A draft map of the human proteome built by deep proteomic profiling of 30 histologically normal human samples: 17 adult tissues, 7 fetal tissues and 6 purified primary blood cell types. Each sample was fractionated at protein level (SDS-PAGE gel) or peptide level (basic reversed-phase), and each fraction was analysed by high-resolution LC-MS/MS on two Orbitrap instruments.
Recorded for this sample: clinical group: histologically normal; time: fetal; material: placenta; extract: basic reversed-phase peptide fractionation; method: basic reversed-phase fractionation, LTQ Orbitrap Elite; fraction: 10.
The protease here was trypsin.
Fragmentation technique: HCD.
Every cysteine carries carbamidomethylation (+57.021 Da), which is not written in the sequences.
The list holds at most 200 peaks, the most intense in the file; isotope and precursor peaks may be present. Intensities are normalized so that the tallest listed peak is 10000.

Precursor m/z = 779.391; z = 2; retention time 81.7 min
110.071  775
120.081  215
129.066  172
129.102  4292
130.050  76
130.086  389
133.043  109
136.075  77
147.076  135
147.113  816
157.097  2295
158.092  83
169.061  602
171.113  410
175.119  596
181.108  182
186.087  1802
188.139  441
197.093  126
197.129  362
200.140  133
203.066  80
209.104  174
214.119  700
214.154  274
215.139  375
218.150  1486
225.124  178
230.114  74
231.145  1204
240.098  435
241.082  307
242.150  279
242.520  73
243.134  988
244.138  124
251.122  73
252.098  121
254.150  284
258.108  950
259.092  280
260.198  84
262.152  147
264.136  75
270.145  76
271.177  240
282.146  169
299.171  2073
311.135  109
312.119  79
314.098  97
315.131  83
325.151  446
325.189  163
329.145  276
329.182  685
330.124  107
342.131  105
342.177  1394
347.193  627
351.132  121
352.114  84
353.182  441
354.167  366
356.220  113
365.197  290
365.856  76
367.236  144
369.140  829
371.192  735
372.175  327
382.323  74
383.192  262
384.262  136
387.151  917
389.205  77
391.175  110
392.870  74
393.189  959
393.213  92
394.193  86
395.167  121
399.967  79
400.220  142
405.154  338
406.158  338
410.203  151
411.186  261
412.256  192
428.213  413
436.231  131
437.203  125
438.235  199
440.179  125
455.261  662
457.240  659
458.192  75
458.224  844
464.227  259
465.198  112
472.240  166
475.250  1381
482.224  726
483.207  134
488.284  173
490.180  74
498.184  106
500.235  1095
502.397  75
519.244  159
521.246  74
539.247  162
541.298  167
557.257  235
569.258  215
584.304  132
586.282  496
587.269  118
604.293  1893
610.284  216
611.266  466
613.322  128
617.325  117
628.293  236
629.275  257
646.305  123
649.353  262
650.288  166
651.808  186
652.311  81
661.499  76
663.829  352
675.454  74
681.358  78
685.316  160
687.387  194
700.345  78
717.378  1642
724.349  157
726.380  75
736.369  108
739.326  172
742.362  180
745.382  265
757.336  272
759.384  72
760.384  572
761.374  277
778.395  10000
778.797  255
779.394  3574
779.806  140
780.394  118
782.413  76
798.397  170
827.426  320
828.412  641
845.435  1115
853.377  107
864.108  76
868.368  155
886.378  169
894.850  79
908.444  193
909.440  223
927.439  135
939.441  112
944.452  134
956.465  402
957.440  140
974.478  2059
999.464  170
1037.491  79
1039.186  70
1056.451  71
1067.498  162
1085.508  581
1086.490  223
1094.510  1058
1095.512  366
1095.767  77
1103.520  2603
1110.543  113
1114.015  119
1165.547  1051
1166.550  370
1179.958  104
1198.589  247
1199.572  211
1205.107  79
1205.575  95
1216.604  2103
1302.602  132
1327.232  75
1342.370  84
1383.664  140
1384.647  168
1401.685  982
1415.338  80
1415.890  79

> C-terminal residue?
That is lysine (K).

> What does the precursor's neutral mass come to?
With 1.00728 as the proton mass, (m/z − 1.00728) × 2 = 1556.767 Da.

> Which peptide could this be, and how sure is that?
(carb)-IGQLEEQLEQEAK
Match confidence: 99%

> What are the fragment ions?
m/z 129.102: a1
m/z 779.394: parent++
m/z 1103.520: y9
m/z 157.097: b1
m/z 1216.604: y10
m/z 299.171: GQL internal
m/z 974.478: y8
m/z 604.293: y5
m/z 186.087: GQ internal
m/z 717.378: y6
m/z 218.150: y2
m/z 342.177: b3
m/z 475.250: y4
m/z 845.435: y7
m/z 500.235: QLEE internal
m/z 243.134: LE internal
m/z 1401.685: y12
m/z 258.108: EQ internal
m/z 387.151: EEQ internal
m/z 458.224: y4-NH3
m/z 369.140: EEQ-H2O internal
m/z 147.113: y1
m/z 371.192: QLE internal
m/z 214.119: b2
m/z 329.182: y3-H2O
m/z 455.261: b4
m/z 457.240: y4-H2O
m/z 828.412: y7-NH3
m/z 347.193: y3
m/z 1085.508: y9-H2O
m/z 586.282: y5-H2O
m/z 325.151: b3-NH3
m/z 353.182: QLE-H2O internal
m/z 240.098: EQ-H2O internal
m/z 428.213: GQLE internal
m/z 956.465: y8-H2O
m/z 130.086: y1-NH3
m/z 215.139: LE-CO internal
m/z 354.167: LEE-H2O internal
m/z 663.829: y11-H2O++
m/z 372.175: LEE internal
m/z 827.426: y7-H2O
m/z 241.082: EE-H2O internal
m/z 259.092: EE internal
m/z 242.150: QL internal
m/z 329.145: QEA internal
m/z 214.154: QL-CO internal
m/z 1198.589: y10-H2O
m/z 1086.490: y9-NH3
m/z 1199.572: y10-NH3
m/z 438.235: b4-NH3
m/z 225.124: LE-H2O internal
m/z 1384.647: y12-NH3
m/z 1383.664: y12-H2O
m/z 200.140: y2-H2O
m/z 584.304: b5
m/z 244.138: LE internal isotope
m/z 587.269: y5-NH3
m/z 311.135: QEA-H2O internal
m/z 158.092: GQ-CO internal
m/z 700.345: y6-NH3
m/z 458.192: EQEA internal
m/z 230.114: EQ-CO internal

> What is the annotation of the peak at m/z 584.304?
That's b5 at m/z 584.304, in other words the first 5 residues (IGQLE), charge 1+.

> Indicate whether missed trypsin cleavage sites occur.
No.

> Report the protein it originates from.
Myosin-10 (MYH10, P35580), residues 1823 to 1835.

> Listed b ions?
b1, b2, b3, b4 and b5.